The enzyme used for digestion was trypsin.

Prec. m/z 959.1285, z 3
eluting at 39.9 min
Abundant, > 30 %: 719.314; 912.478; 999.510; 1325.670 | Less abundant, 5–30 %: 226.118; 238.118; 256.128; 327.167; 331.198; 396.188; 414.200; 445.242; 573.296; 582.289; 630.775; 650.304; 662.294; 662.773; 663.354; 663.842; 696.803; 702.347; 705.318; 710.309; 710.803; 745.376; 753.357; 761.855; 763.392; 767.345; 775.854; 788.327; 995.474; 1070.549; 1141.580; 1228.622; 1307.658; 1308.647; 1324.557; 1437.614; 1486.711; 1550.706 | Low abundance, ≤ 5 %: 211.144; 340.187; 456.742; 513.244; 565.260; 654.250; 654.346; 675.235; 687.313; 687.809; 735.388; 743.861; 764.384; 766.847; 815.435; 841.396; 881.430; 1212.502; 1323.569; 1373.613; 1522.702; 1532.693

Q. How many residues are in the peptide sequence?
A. The peptide is 26 residues long.

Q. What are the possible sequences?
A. LPQWTHPNSM(ox)DNLPSAASPLEQNPSK (0.99)

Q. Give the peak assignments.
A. b2 211.144, internal-PQ 226.118, internal-PSA-H2O 238.118, internal-PSA 256.128, internal-PSAA 327.167, y3 331.198, internal-PLE 340.187, internal-PSAAS 414.200, y4 445.242, y8(2+) 456.742, internal-PQWT 513.244, y5 573.296, internal-PLEQN 582.289, internal-PQWTH 650.304, b11(2+) 662.294, internal-PNSM(ox)DN 675.235, y6 702.347, b12-H2O(2+) 710.309, b12-NH3(2+) 710.803, b12(2+) 719.314, b6-H2O 745.376, b6 763.392, b13-H2O(2+) 766.847, b13-NH3(2+) 767.345, b13(2+) 775.854, y7 815.435, y8 912.478, y9 999.510, y10 1070.549, y11 1141.580, y12 1228.622, y13-H2O 1307.658, y13-NH3 1308.647, b11 1323.569, y13 1325.670, b12 1437.614, b13-CH4SO 1486.711, a13 1522.702, b13-H2O 1532.693, b13 1550.706